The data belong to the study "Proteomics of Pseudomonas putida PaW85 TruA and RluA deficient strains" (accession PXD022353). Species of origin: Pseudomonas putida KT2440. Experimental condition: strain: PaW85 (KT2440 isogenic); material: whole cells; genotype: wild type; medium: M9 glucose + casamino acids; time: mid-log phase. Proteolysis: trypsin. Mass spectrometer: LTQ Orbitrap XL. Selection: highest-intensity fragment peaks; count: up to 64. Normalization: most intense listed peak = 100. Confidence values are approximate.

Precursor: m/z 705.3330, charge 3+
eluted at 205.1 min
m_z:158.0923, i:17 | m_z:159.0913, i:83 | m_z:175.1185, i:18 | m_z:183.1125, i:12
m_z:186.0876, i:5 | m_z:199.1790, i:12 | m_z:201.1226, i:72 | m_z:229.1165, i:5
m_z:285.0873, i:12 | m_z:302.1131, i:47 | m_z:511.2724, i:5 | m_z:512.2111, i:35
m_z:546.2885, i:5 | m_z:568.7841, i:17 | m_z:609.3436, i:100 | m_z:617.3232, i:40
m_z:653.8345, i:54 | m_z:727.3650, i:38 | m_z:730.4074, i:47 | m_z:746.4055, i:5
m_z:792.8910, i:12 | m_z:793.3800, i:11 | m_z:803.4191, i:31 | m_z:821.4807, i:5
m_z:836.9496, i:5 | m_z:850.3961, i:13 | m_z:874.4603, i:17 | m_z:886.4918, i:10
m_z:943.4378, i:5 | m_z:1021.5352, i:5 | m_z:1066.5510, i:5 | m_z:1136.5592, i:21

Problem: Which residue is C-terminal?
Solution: R, arginine.

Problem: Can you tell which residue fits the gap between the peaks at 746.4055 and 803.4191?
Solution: That is a gap of 57.0136, so it matches glycine (G) (residue mass 57.0215).

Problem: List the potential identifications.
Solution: EVWDMFGIDFAGHPHLSR
Conf.: near certain, 99%

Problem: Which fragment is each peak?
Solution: 158.0923 = y1-NH3; 159.0913 = imm(W); 175.1185 = y1; 201.1226 = a2; 229.1165 = b2; 302.1131 = int. WD; 511.2724 = y9 2+; 512.2111 = b4-H2O; 568.7841 = y10 2+; 609.3436 = y5; 653.8345 = y12 2+; 727.3650 = y13 2+; 746.4055 = y6; 792.8910 = y14 2+; 803.4191 = y7; 850.3961 = y15 2+; 874.4603 = y8; 943.4378 = y16 2+; 1021.5352 = y9; 1136.5592 = y10

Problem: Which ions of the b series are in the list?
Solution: b2.

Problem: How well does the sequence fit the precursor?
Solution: Theoretical m/z = 705.3353, thus error = -3.2 ppm.